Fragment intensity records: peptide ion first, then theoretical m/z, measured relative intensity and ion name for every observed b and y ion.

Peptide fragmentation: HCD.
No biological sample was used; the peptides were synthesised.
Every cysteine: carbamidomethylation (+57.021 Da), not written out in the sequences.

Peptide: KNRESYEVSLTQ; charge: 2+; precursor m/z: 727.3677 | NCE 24
* 147.076 334 y1
* 248.124 739 y2
* 361.208 82 y3
* 399.246 14 b3
* 448.240 145 y4
* 454.217 28 b7(2+)
* 503.751 79 b8(2+)
* 528.289 24 b4
* 547.267 159 b9(2+)
* 603.809 498 b10(2+)
* 615.321 21 b5
* 654.333 999 b11(2+)
* 676.351 25 y6
* 778.384 60 b6
* 907.427 123 b7
* 1006.495 245 b8
* 1093.527 93 b9
* 1206.611 312 b10
* 1211.590 13 y10
* 1307.659 97 b11
* 1325.633 29 y11

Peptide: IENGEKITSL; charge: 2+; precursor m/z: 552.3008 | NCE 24
* 132.102 370 y1
* 219.134 311 y2
* 243.134 999 b2
* 747.425 206 y7
* 861.468 671 y8
* 885.468 193 b8
* 972.500 392 b9
* 990.510 140 y9

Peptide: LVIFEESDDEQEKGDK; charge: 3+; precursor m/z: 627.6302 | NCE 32
* 147.113 130 y1
* 213.160 999 b2
* 262.140 31 y2
* 319.161 249 y3
* 326.244 124 b3
* 417.204 22 y7(2+)
* 447.256 166 y4
* 473.312 12 b4
* 474.717 57 y8(2+)
* 532.231 26 y9(2+)
* 575.747 154 y10(2+)
* 576.299 61 y5
* 640.268 251 y11(2+)
* 704.357 87 y6
* 704.789 451 y12(2+)
* 778.323 882 y13(2+)
* 833.400 102 y7
* 834.865 639 y14(2+)
* 884.400 59 y15(2+)
* 948.427 101 y8
* 1063.454 112 y9
* 1150.486 251 y10
* 1279.528 177 y11
* 1408.571 153 y12
* 1555.639 26 y13

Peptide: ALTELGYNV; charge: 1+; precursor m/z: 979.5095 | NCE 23
* 185.128 25 b2
* 232.129 77 y2
* 286.176 66 b3
* 395.193 72 y3
* 415.219 422 b4
* 452.214 118 y4
* 528.303 648 b5
* 565.298 563 y5
* 585.324 527 b6
* 694.341 185 y6
* 748.388 999 b7
* 795.388 200 y7
* 862.430 476 b8

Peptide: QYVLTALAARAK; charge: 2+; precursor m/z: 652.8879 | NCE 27
* 147.113 77 y1
* 218.150 41 y2
* 292.129 485 b2
* 374.251 65 y3
* 391.198 595 b3
* 401.251 74 y8(2+)
* 445.288 186 y4
* 457.793 116 y9(2+)
* 504.282 104 b4
* 507.327 150 y10(2+)
* 516.325 436 y5
* 544.317 12 b10(2+)
* 588.859 97 y11(2+)
* 605.329 51 b5
* 629.409 500 y6
* 676.366 62 b6
* 700.446 660 y7
* 789.451 25 b7
* 801.494 999 y8
* 860.488 19 b8
* 914.578 892 y9
* 1013.647 651 y10
* 1087.626 27 b10
* 1158.663 25 b11
* 1176.710 68 y11

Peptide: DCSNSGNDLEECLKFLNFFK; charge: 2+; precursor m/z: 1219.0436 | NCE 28
* 147.113 137 y1
* 276.065 75 b2
* 294.181 329 y2
* 441.250 343 y3
* 477.140 146 b4
* 555.293 567 y4
* 564.172 138 b5
* 668.377 388 y5
* 815.445 537 y6
* 850.263 223 b8
* 937.461 297 y15(2+)
* 943.540 207 y7
* 980.977 258 y16(2+)
* 1037.999 309 y17(2+)
* 1056.624 97 y8
* 1072.457 156 b18(2+)
* 1081.515 438 y18(2+)
* 1092.390 126 b10
* 1161.530 999 y19(2+)
* 1216.655 214 y9
* 1345.697 191 y10
* 1474.740 111 y11

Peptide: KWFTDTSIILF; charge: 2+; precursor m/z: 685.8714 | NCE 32
* 166.086 345 y1
* 279.170 561 y2
* 315.182 25 b2
* 339.666 4 b5(2+)
* 390.190 8 b6(2+)
* 392.254 13 y3
* 433.706 15 b7(2+)
* 462.250 44 b3
* 490.248 13 b8(2+)
* 546.790 5 b9(2+)
* 563.298 30 b4
* 603.332 7 b10(2+)
* 678.325 83 b5
* 779.372 76 b6
* 866.404 439 b7
* 979.488 999 b8
* 1056.561 21 y9
* 1092.572 639 b9
* 1205.656 52 b10

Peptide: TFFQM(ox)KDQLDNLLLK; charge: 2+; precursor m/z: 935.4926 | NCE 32
* 147.113 462 y1
* 249.123 999 b2
* 260.197 799 y2
* 373.281 442 y3
* 396.192 286 b3
* 486.365 120 y4
* 521.737 39 b8(2+)
* 524.250 174 b4
* 578.279 45 b9(2+)
* 600.408 343 y5
* 635.792 184 b10(2+)
* 671.286 100 b5
* 673.871 96 y11(2+)
* 692.814 289 b11(2+)
* 715.435 234 y6
* 737.900 28 y12(2+)
* 749.356 318 b12(2+)
* 799.381 37 b6
* 805.898 30 b13(2+)
* 811.435 257 y13(2+)
* 828.519 135 y7
* 884.969 31 y14(2+)
* 914.408 113 b7
* 956.578 190 y8
* 1042.466 110 b8
* 1071.604 455 y9
* 1155.550 85 b9
* 1199.699 276 y10
* 1270.577 102 b10
* 1346.735 109 y11
* 1384.620 67 b11
* 1474.793 48 y12
* 1497.704 39 b12
* 1610.788 31 b13
* 1621.862 28 y13

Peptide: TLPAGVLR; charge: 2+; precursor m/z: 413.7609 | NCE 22
* 175.119 2 y1
* 215.139 112 b2
* 288.203 3 y2
* 306.695 999 y6(2+)
* 312.192 1 b3
* 363.237 6 y7(2+)
* 383.229 1 b4
* 444.293 45 y4
* 515.330 41 y5
* 612.383 405 y6

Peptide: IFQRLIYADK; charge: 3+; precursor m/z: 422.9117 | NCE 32
* 147.113 524 y1
* 261.160 50 b2
* 262.140 512 y2
* 273.163 40 b4(2+)
* 329.705 38 b5(2+)
* 333.177 242 y3
* 439.758 38 y7(2+)
* 496.240 284 y4
* 503.788 446 y8(2+)
* 545.319 189 b4
* 577.322 999 y9(2+)
* 609.324 33 y5
* 658.404 326 b5
* 722.408 37 y6
* 771.488 37 b6
* 878.509 64 y7

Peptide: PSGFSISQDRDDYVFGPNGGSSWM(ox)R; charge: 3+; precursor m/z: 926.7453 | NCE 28
* 175.119 191 y1
* 185.092 260 b2
* 242.114 335 b3
* 389.182 353 b4
* 476.214 218 b5
* 504.222 693 y9(2+)
* 532.733 474 y10(2+)
* 595.266 220 y4
* 606.267 329 y11(2+)
* 653.289 497 b12(2+)
* 734.821 789 b13(2+)
* 739.319 253 y6
* 784.355 640 b14(2+)
* 796.341 295 y7
* 804.389 269 b8
* 857.889 286 b15(2+)
* 886.400 399 b16(2+)
* 1007.436 699 y9
* 1064.458 999 y10
* 1095.469 240 y19(2+)
* 1195.527 520 y21(2+)
* 1211.526 733 y11
* 1305.571 340 b12
* 1567.702 425 b14

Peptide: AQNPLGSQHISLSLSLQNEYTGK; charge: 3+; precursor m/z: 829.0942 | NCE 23
* 147.113 24 y1
* 200.103 862 b2
* 204.134 83 y2
* 305.182 122 y3
* 314.146 414 b3
* 411.199 27 b4
* 420.198 24 y7(2+)
* 467.230 19 b9(2+)
* 468.245 85 y4
* 476.740 25 y8(2+)
* 520.256 24 y9(2+)
* 523.773 19 b10(2+)
* 524.283 48 b5
* 567.289 32 b11(2+)
* 576.798 22 y10(2+)
* 581.304 17 b6
* 597.288 55 y5
* 620.314 39 y11(2+)
* 623.831 40 b12(2+)
* 667.347 92 b13(2+)
* 676.856 9 y12(2+)
* 711.331 195 y6
* 723.889 37 b14(2+)
* 767.405 58 b15(2+)
* 796.395 11 b8
* 823.947 12 b16(2+)
* 839.389 235 y7
* 845.444 21 y15(2+)
* 887.976 27 b17(2+)
* 909.473 17 y16(2+)
* 944.997 13 b18(2+)
* 952.473 165 y8
* 952.989 47 y17(2+)
* 981.500 218 y18(2+)
* 1009.519 18 b19(2+)
* 1038.042 69 y19(2+)
* 1039.505 376 y9
* 1046.538 13 b10
* 1086.568 999 y20(2+)
* 1133.570 38 b11
* 1141.574 11 b21(2+)
* 1143.590 745 y21(2+)
* 1152.589 80 y10
* 1239.622 133 y11
* 1246.654 19 b12
* 1333.686 15 b13
* 1352.706 32 y12
* 1439.738 91 y13
* 1446.770 10 b14
* 1552.822 16 y14
* 1689.881 9 y15

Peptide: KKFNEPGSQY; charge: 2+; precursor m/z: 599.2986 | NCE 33
* 182.081 579 y1
* 257.197 167 b2
* 310.140 186 y2
* 372.706 35 b6(2+)
* 397.172 66 y3
* 401.216 54 b7(2+)
* 404.266 158 b3
* 444.732 232 b8(2+)
* 454.193 17 y4
* 508.762 329 b9(2+)
* 518.309 120 b4
* 551.246 999 y5
* 647.351 915 b5
* 680.289 32 y6
* 744.404 95 b6
* 801.425 325 b7
* 888.457 532 b8
* 1016.516 303 b9
* 1069.495 58 y9

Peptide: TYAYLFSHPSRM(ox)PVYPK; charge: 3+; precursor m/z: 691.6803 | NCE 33
* 147.113 214 y1
* 244.166 958 y2
* 265.118 999 b2
* 336.155 503 b3
* 407.229 305 y3
* 499.219 43 b4
* 545.789 45 y9(2+)
* 603.350 85 y5
* 614.319 45 y10(2+)
* 657.835 159 y11(2+)
* 731.369 325 y12(2+)
* 787.911 274 y13(2+)
* 869.443 312 y14(2+)
* 904.961 526 y15(2+)
* 1090.571 195 y9